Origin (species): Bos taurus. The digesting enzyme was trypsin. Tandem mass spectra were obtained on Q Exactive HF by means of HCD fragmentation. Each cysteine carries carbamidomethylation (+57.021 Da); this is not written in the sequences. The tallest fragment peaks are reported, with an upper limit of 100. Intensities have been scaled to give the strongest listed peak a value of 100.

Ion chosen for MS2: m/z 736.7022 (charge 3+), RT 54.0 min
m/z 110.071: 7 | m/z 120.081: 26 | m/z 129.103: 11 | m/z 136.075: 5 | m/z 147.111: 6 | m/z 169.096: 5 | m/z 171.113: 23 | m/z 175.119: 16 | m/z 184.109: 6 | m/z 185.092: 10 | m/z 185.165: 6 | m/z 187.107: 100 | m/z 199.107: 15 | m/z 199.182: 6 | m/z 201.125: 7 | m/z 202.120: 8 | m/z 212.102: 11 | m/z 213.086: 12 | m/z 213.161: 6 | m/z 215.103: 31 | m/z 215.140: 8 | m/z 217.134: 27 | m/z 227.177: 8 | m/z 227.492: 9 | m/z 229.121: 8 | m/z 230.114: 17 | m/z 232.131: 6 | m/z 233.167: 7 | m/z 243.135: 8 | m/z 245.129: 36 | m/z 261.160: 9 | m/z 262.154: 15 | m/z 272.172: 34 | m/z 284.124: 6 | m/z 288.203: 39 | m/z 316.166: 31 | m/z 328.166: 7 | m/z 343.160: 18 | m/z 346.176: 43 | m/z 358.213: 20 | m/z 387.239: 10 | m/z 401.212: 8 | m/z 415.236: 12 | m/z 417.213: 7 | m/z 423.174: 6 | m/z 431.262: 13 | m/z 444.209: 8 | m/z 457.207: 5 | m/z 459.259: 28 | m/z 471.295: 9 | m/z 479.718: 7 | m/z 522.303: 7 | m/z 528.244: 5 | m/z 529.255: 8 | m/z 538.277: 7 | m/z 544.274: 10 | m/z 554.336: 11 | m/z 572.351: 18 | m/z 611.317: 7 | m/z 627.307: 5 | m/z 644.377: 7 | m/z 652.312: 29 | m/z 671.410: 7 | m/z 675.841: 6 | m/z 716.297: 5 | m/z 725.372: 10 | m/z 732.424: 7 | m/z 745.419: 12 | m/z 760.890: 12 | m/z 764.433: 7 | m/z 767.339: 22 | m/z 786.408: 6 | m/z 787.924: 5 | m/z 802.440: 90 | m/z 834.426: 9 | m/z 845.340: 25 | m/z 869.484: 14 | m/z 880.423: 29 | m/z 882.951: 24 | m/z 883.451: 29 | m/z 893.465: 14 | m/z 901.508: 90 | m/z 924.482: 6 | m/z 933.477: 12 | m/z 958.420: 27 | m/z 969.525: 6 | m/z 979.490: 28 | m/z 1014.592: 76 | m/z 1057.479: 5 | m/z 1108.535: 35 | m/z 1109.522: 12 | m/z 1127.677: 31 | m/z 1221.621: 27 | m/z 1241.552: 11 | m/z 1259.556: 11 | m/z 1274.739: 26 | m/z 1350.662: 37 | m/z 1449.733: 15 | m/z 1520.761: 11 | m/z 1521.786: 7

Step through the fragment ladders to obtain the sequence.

The precursor, m/z 736.7022 with charge state 3+, has neutral mass 2207.085 Da.

The y-ion series, read from the C-terminus, with a start of 19.018 (water plus a proton):
y1 175.119: +156.101 = R
y2 272.172: +97.053 = P
y3 401.212: +129.040 = E
y4 538.277: +137.065 = H
y5 652.312: +114.035 = N
y6 767.339: +115.027 = D
y7 880.423: +113.084 = L/I
y8 979.490: +99.067 = V
y9 1108.535: +129.045 = E
y10 1221.621: +113.086 = L/I
y11 1350.662: +129.041 = E
y12 1449.733: +99.071 = V
y13 1520.761: +71.028 = A
From the final y ion to the whole peptide (MH+): 687.33 = a gap, left open

b ions read from the N-terminal end; the starting point is a proton (1.007):
b2 215.103: +214.096 = a gap that could be D + V
b3 343.160: +128.057 = Q
b4 444.209: +101.049 = T

b 444.209 plus y 1520.761 differs from the neutral mass plus two protons by 244.13 = a gap that could be F + P, or L/I + M

These steps get as far as {214.096}QT{244.13}AVELEVLDNHEPR, leaving the gaps open. I and L are not distinguished.

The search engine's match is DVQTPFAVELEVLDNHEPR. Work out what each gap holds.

- DV: calculated 214.095, observed 214.096
- PF: calculated 244.121, observed 244.13
Peptide mass: 2207.086 Da (calculated).

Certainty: firm
Ions assigned: 110.071: imm H; 120.081: imm F; 175.119: y1; 187.107: a2; 215.103: b2; 272.172: y2; 316.166: int(PFA); 343.160: b3; 401.212: y3; 415.236: int(PFAV); 417.213: int(TPFA); 444.209: b4; 538.277: y4; 544.274: int(PFAVE); 611.317: y10++; 652.312: y5; 675.841: y11++; 725.372: y12++; 760.890: y13++; 767.339: y6; 834.426: y14++; 880.423: y7; 882.951: y15++; 883.451: y15++ M+1; 924.482: y16-H2O++; 933.477: y16++; 979.490: y8; 1108.535: y9; 1221.621: y10; 1350.662: y11; 1449.733: y12; 1520.761: y13
Likely co-fragmented peptide: TPFLLVGTQIDLR/2 at m/z 736.93, with 199.107: b2; 288.203: y2; 346.176: b3; 459.259: b4; 671.410: b6; 745.419: y6; 802.440: y7; 901.508: y8; 1014.592: y9; 1127.677: y10; 1274.739: y11